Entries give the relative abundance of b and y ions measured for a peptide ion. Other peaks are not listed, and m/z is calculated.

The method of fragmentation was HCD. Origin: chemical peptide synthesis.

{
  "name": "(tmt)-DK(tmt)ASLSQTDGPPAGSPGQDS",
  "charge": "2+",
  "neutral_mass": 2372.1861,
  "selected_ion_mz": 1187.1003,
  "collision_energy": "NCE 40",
  "mz_array": [106.050, 221.077, 345.197, 349.135, 406.157, 503.210, 590.242, 647.263, 702.455, 731.401, 773.492, 779.927, 815.353, 828.454, 860.524, 863.972, 892.483, 912.406, 935.999, 969.427, 973.608, 1060.640, 1188.699, 1289.747, 1404.773, 1461.795, 1558.848],
  "intensity_array": [7, 5, 28, 10, 8, 100, 8, 2, 22, 45, 19, 16, 4, 3, 21, 2, 1, 11, 1, 2, 15, 14, 9, 4, 23, 11, 1],
  "annotation": ["y1+", "y2+", "b1+", "y3+", "y4+", "y5+", "y6+", "y7+", "b2+", "b10++", "b3+", "b11++", "y9+", "b12++", "b4+", "b13++", "b14++", "y10+", "b15++", "y11+", "b5+", "b6+", "b7+", "b8+", "b9+", "b10+", "b11+"]
}

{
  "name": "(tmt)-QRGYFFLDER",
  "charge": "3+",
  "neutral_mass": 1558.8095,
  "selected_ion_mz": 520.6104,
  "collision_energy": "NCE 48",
  "mz_array": [120.081, 175.119, 257.669, 286.179, 304.162, 340.174, 358.229, 367.711, 419.188, 441.245, 514.779, 532.273, 628.835, 679.341, 734.415, 826.409, 881.483, 1028.552],
  "intensity_array": [100, 56, 6, 4, 94, 1, 13, 6, 4, 9, 5, 5, 1, 4, 2, 2, 3, 2],
  "annotation": ["immonium F", "y1+", "b2++", "b3++", "y2+", "y5++", "b1+", "b4++", "y3+", "b5++", "b6++", "y4+", "b8++", "y5+", "b4+", "y6+", "b5+", "b6+"]
}

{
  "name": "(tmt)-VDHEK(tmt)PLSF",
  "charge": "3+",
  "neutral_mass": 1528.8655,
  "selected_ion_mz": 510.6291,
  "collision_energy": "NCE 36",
  "mz_array": [166.086, 253.118, 291.166, 329.239, 355.687, 366.202, 444.266, 463.255, 534.316, 581.324, 582.843, 639.385, 710.367, 820.513, 949.556],
  "intensity_array": [10, 10, 31, 7, 29, 1, 73, 7, 100, 31, 4, 3, 16, 6, 1],
  "annotation": ["y1+", "y2+", "b3++", "b1+", "b4++", "y3+", "b2+", "y4+", "b5++", "b3+", "b6++", "b7++", "b4+", "y5+", "y6+"]
}

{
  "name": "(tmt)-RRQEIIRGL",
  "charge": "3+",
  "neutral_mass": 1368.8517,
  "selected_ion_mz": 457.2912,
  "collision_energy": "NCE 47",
  "mz_array": [132.102, 189.123, 193.639, 271.690, 335.719, 345.224, 400.240, 456.782, 458.309, 492.801, 513.325, 571.393, 700.435, 828.494],
  "intensity_array": [42, 17, 3, 14, 12, 69, 88, 20, 100, 14, 39, 44, 22, 16],
  "annotation": ["y1+", "y2+", "b1++", "b2++", "b3++", "y3+", "b4++", "b5++", "y4+", "y8++", "b6++", "y5+", "y6+", "y7+"]
}

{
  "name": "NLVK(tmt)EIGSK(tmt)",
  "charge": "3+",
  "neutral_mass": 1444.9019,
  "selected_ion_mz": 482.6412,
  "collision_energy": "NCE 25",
  "mz_array": [228.134, 327.203, 342.734, 376.276, 407.255, 463.308, 463.797, 520.329, 560.361, 609.895, 633.413, 684.461, 762.456, 813.503],
  "intensity_array": [22, 11, 8, 16, 22, 8, 6, 100, 43, 32, 16, 2, 10, 8],
  "annotation": ["b2+", "b3+", "b4++", "y1+", "b5++", "y2+", "b6++", "y3+", "y6++", "y7++", "y4+", "b4+", "y5+", "b5+"]
}

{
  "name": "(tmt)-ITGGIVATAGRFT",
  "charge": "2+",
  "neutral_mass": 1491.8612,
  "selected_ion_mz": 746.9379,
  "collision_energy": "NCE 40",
  "mz_array": [120.066, 267.134, 343.254, 423.235, 444.302, 480.257, 501.323, 551.294, 558.345, 613.875, 652.341, 671.429, 687.409, 723.378, 770.497, 822.447, 841.534, 935.531, 942.582, 992.552, 1013.619, 1049.574, 1070.641, 1150.621],
  "intensity_array": [2, 21, 100, 6, 25, 7, 13, 11, 53, 24, 8, 88, 4, 11, 44, 9, 26, 3, 10, 5, 3, 23, 5, 38],
  "annotation": ["y1+", "y2+", "b1+", "y3+", "b2+", "y4+", "b3+", "y5+", "b4+", "b11++", "y6+", "b5+", "b12++", "y7+", "b6+", "y8+", "b7+", "y9+", "b8+", "y10+", "b9+", "y11+", "b10+", "y12+"]
}

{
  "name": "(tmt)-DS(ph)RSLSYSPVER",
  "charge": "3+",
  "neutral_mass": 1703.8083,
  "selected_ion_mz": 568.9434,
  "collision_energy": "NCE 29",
  "mz_array": [175.119, 250.645, 334.652, 345.197, 378.168, 434.710, 478.226, 500.283, 519.267, 559.758, 597.317, 603.274, 680.816, 750.378, 837.410, 950.494, 1037.526],
  "intensity_array": [100, 13, 31, 96, 16, 37, 36, 45, 12, 39, 41, 20, 23, 33, 47, 12, 14],
  "annotation": ["y1+", "y4++", "b3++", "b1+", "b4++", "b5++", "b6++", "y4+", "y9++", "b7++", "y10++", "b8++", "y11++", "y6+", "y7+", "y8+", "y9+"]
}

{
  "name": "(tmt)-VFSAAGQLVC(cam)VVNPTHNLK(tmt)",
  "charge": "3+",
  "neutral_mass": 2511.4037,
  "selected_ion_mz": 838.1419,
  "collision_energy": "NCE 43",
  "mz_array": [329.239, 370.734, 376.276, 421.258, 469.785, 476.307, 489.360, 526.806, 563.339, 603.403, 634.376, 705.413, 740.462, 762.435, 841.509, 890.493, 938.562, 1003.577, 1052.605, 1102.646, 1151.673, 1262.677, 1361.745, 1410.772],
  "intensity_array": [31, 20, 51, 4, 6, 20, 40, 1, 26, 61, 70, 63, 27, 32, 9, 100, 25, 33, 7, 15, 4, 5, 2, 2],
  "annotation": ["b1+", "y4++", "y1+", "y5++", "y6++", "b2+", "y2+", "y7++", "b3+", "y3+", "b4+", "b5+", "y4+", "b6+", "y5+", "b7+", "y6+", "b8+", "y7+", "b9+", "y8+", "b10+", "b11+", "y10+"]
}

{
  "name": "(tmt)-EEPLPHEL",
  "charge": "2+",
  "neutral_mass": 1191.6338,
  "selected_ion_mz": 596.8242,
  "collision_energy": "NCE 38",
  "mz_array": [132.102, 359.213, 398.203, 466.756, 488.255, 495.256, 531.277, 585.308, 698.392, 795.445, 932.504],
  "intensity_array": [1, 8, 10, 11, 35, 12, 7, 27, 100, 3, 2],
  "annotation": ["y1+", "b1+", "y3+", "b6++", "b2+", "y4+", "b7++", "b3+", "b4+", "b5+", "b6+"]
}

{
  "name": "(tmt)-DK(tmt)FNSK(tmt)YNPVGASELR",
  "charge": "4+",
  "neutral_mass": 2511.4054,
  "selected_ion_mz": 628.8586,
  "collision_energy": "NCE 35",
  "mz_array": [175.119, 288.203, 345.197, 351.731, 414.732, 425.265, 469.957, 482.287, 504.278, 524.311, 562.326, 575.315, 594.677, 627.699, 632.336, 646.707, 670.386, 699.396, 704.432, 723.412, 731.405, 742.411, 775.430, 780.105, 828.457, 842.985, 942.500, 1105.564],
  "intensity_array": [31, 69, 11, 6, 6, 3, 11, 8, 6, 14, 100, 6, 22, 31, 44, 17, 11, 8, 3, 6, 8, 17, 3, 8, 22, 14, 6, 3],
  "annotation": ["y1+", "y2+", "b1+", "b2++", "y8++", "b3++", "b6+++", "b4++", "y4+", "b7+++", "b8+++", "y5+", "b9+++", "b10+++", "y6+", "b11+++", "b12+++", "b13+++", "b6++", "y15+++", "y7+", "b14+++", "y12++", "b15+++", "y8+", "b8++", "y9+", "y10+"]
}

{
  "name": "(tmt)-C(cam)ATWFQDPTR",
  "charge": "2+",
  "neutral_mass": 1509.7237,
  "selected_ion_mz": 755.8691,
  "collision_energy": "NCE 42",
  "mz_array": [175.119, 276.167, 373.219, 390.201, 461.238, 488.246, 562.286, 748.365, 763.373, 895.433, 1023.492, 1121.537, 1138.519],
  "intensity_array": [43, 4, 100, 24, 16, 1, 22, 8, 1, 3, 1, 1, 3],
  "annotation": ["y1+", "y2+", "y3+", "b1+", "b2+", "y4+", "b3+", "b4+", "y6+", "b5+", "b6+", "y9+", "b7+"]
}